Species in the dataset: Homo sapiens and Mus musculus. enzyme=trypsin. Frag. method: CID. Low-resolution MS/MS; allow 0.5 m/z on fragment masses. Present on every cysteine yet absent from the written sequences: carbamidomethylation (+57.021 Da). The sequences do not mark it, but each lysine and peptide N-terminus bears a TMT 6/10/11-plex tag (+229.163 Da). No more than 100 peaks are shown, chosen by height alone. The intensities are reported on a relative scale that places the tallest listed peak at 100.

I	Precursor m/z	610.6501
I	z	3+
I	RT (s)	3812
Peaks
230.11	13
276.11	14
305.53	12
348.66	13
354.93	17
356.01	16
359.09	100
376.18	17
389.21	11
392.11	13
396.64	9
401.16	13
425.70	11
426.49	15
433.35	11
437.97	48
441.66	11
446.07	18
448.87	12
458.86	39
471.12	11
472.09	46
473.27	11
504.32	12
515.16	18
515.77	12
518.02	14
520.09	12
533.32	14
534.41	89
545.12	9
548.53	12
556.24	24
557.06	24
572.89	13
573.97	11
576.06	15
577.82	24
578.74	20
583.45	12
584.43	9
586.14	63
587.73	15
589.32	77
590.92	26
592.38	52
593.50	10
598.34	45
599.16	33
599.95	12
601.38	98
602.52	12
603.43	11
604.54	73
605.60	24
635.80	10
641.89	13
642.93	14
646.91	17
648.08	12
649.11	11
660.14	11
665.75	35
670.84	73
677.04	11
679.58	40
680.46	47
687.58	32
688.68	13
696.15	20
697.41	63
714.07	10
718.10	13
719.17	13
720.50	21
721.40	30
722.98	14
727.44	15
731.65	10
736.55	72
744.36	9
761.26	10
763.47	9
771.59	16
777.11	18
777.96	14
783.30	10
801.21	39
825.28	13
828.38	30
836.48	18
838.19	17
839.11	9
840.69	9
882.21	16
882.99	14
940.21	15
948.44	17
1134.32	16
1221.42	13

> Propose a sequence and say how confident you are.
IQDQSFGESHIPSR
Estimated confidence: 99%

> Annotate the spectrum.
y3+	359.09
y4+	472.09
y6+	696.15
y7+	825.28
y8+	882.21
y8++	441.66
y9++	515.16
y12++	680.46
y13++	744.36
b2+	471.12
b3+	586.14
b5+	801.21
b6+	948.44
b8+	1134.32
b9+	1221.42
b10++	679.58
b11++	736.55
b13++	828.38
b5-H2O+	783.30
b10-H2O++	670.84
p-H2O+++	604.54
y4+ M+1	473.27

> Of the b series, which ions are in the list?
b2, b3, b5, b6, b8, b9, b10, b11 and b13.

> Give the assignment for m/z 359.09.
Peak m/z 359.09 -> y3+: the last 3 residues (PSR), charge 1+.

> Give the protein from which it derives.
Phosphatase and actin regulator 4 (Phactr4, Q501J7, Mus musculus), residues 391 to 404.

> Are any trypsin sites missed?
There are none.